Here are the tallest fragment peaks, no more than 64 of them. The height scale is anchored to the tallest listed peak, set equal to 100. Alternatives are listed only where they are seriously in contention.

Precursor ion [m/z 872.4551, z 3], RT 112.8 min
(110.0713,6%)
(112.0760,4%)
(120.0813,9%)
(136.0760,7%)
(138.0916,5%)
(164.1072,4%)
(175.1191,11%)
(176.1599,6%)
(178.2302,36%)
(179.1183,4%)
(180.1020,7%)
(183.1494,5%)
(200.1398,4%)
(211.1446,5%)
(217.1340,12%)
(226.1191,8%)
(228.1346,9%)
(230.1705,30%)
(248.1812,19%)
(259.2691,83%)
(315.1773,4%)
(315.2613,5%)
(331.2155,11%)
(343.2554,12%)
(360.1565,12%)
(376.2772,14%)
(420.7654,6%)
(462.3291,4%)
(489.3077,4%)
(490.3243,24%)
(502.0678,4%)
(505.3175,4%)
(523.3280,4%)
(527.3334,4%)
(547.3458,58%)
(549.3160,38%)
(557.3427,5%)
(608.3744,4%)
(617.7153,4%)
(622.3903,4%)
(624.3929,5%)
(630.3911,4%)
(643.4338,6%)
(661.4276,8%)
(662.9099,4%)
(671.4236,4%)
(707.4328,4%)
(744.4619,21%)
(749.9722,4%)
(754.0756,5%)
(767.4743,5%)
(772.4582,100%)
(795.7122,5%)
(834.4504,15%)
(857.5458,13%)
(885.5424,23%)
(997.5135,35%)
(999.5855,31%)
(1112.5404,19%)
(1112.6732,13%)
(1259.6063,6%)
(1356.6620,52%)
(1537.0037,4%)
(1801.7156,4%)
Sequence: (tmt)-LFGPQINLM(ox)PFDYGLDFAGVR (0.99)
PTMs: a TMT 6/10/11-plex tag on the N-terminus and oxidation on M9
Molecular formula: C120[13C]4H184N27[15N]O32S
Calculated monoisotopic mass: 2614.3457 Da
Error: -0.8 ppm
Matched intensity: 63%
Backbone bonds with an ion: 14 of 20
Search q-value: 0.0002
Protein: Dimodular nonribosomal peptide synthase (dhbF, P45745)
Residues: 345-365
Residues the ladder does not order: P4-Q5, G14-D16, F17-V20
Interpreted peaks: 175.1191 (y1), 549.3160 (y5), 834.4504 (y8), 997.5135 (y9), 1112.5404 (y10), 1259.6063 (y11), 1356.6620 (y12), 343.2554 (b1), 490.3243 (b2), 547.3458 (b3), 772.4582 (b5), 885.5424 (b6), 999.5855 (b7), 1112.6732 (b8), 315.2613 (a1), 462.3291 (a2), 744.4619 (a5), 857.5458 (a6), 200.1398 (IN-CO internal), 226.1191 (PQ internal), 228.1346 (IN internal), 360.1565 (PFD internal), 120.0813 (immonium F), 136.0760 (immonium Y), 230.1705 (intact tag)

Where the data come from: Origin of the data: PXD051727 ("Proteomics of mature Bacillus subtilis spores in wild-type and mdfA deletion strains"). Source organism: Bacillus subtilis PY79. Sample conditions: strain: PY79; material: mature spores; extract: high pH reversed-phase peptide fraction; fraction: 7. Enzyme used for proteolysis: trypsin. Instrument for these spectra: Orbitrap Fusion.